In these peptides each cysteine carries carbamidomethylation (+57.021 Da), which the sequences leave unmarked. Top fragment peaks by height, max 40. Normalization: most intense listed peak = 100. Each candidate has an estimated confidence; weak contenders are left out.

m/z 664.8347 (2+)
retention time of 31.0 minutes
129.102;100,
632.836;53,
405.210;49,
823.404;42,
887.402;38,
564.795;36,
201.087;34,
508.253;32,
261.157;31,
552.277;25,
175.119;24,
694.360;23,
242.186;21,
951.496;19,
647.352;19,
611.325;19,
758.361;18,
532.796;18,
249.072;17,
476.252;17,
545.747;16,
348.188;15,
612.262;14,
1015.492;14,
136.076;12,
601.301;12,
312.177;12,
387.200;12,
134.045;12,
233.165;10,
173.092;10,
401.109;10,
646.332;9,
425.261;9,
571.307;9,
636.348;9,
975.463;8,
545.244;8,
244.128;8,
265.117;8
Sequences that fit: {"AEIKEM(+15.99)GEIHR": "near certain"}
Mods: oxidation on M6
Mass error: -0.4 ppm
Share of listed intensity explained: 50%
Explained peaks:
129.102;100 none,
632.836;53 precursor-CH4SO(2+),
405.210;49 none,
823.404;42 y7-CH4SO,
887.402;38 y7,
564.795;36 y9(2+),
201.087;34 b2,
508.253;32 y8(2+),
261.157;31 none,
552.277;25 none,
175.119;24 y1,
694.360;23 y6-CH4SO,
242.186;21 none,
951.496;19 y8-CH4SO,
647.352;19 none,
611.325;19 y5,
758.361;18 y6,
532.796;18 y9-CH4SO(2+),
249.072;17 none,
476.252;17 y8-CH4SO(2+),
545.747;16 none,
348.188;15 none,
612.262;14 none,
1015.492;14 y8,
136.076;12 none,
601.301;12 none,
312.177;12 y2,
387.200;12 none,
134.045;12 none,
233.165;10 none,
173.092;10 a2,
401.109;10 none,
646.332;9 none,
425.261;9 y3,
571.307;9 b5,
636.348;9 none,
975.463;8 none,
545.244;8 none,
244.128;8 none,
265.117;8 none

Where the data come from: Material from Mus musculus was analysed. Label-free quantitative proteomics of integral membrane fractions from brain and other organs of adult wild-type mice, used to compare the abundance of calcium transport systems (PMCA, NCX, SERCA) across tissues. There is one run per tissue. The enzyme used for digestion was trypsin.